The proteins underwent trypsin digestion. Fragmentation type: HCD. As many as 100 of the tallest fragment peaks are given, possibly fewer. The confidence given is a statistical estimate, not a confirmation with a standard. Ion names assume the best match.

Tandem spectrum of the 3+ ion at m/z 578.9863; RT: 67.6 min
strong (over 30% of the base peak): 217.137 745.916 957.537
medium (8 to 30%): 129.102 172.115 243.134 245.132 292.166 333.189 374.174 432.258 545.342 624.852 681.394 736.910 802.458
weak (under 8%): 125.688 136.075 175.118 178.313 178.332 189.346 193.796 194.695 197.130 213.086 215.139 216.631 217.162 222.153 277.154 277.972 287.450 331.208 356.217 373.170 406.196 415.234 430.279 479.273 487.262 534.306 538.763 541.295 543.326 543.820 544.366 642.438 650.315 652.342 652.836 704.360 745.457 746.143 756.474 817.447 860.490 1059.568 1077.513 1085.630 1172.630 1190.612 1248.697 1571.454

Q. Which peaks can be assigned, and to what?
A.
- y13++, 745.916
- a2, 217.137
- y9, 957.537
- y4, 432.258
- y13-H2O++, 736.910
- YK internal, 292.166
- b2, 245.132
- y14++, 802.458
- y12++, 681.394
- y5, 545.342
- y3, 333.189
- y11++, 624.852
- IE internal, 243.134
- b3, 374.174
- b10, 1190.612
- y10++, 543.326
- y7, 745.457
- immonium Y, 136.075
- y10, 1085.630
- IE-CO internal, 215.139
- y9++, 479.273
- y11, 1248.697
- y8, 860.490
- y1, 175.118
- EIY internal, 406.196
- y4++, 216.631
- b4, 487.262
- IEI internal, 356.217
- IY internal, 277.154
- b5, 650.315
- PD internal, 213.086
- y4-NH3, 415.234

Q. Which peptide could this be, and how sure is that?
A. {"MIEIYKPDSLIVGTR": "99%"}

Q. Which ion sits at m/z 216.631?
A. The ion at m/z 216.631 is y4++, corresponding to the last 4 residues (VGTR), charge 2+.

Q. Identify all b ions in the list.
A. b2, b3, b4, b5 and b10.

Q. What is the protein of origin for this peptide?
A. RHTO0S09e01024g1_1 (RHTO0S_09e01024g, A0A061B2M9, Rhodotorula toruloides), residues 244 to 258 (not unique: other genes encoding it, 2).